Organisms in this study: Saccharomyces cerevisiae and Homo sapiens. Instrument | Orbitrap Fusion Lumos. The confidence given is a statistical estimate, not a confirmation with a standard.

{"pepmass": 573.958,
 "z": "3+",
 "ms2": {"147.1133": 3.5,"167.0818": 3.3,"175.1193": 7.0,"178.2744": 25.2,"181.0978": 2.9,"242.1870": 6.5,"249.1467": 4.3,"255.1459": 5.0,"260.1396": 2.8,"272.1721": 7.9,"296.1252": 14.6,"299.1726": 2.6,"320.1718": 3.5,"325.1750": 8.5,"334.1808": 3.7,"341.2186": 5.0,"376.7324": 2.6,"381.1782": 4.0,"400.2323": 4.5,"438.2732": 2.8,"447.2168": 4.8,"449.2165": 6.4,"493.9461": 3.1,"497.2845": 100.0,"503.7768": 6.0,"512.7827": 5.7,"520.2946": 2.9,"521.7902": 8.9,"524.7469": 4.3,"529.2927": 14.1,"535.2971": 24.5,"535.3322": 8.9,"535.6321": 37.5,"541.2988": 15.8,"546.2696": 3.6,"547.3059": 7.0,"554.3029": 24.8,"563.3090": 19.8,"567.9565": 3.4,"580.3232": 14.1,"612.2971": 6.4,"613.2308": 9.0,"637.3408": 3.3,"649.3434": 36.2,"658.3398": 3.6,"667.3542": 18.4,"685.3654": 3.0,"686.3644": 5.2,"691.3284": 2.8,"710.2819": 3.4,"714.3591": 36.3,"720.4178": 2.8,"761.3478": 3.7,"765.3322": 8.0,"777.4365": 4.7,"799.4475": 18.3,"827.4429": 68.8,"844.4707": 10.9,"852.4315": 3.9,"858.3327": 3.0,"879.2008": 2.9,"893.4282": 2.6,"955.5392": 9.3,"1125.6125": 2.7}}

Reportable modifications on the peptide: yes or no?
Yes. Mods: phosphorylation on T10.

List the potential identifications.
YREPPALKST[+79.9663]PGAPR
Match probability: 95%

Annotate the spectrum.
- y1+, 175.1193
- y2+, 272.1721
- y4+, 400.2323
- y5+, 497.2845
- y5++, 249.1467
- y7+, 765.3322
- y8+, 893.4282
- y8++, 447.2168
- b2+, 320.1718
- b3+, 449.2165
- b4+, 546.2696
- b6+, 714.3591
- b7+, 827.4429
- b8+, 955.5392
- b9++, 521.7902
- b10++, 612.2971
- y2-NH3+, 255.1459
- y6-H3PO4+, 580.3232
- y7-H3PO4+, 667.3542
- y7-H3PO4++, 334.1808
- b9-H2O++, 512.7827
- b10-H3PO4+, 1125.6125
- b10-H3PO4++, 563.3090
- a6+, 686.3644
- a7+, 799.4475
- precursor-H3PO4+++, 541.2988
- precursor-H2O+++, 567.9565
- internal-LK, 242.1870

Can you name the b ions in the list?
b2, b3, b4, b6, b7, b8, b9 and b10.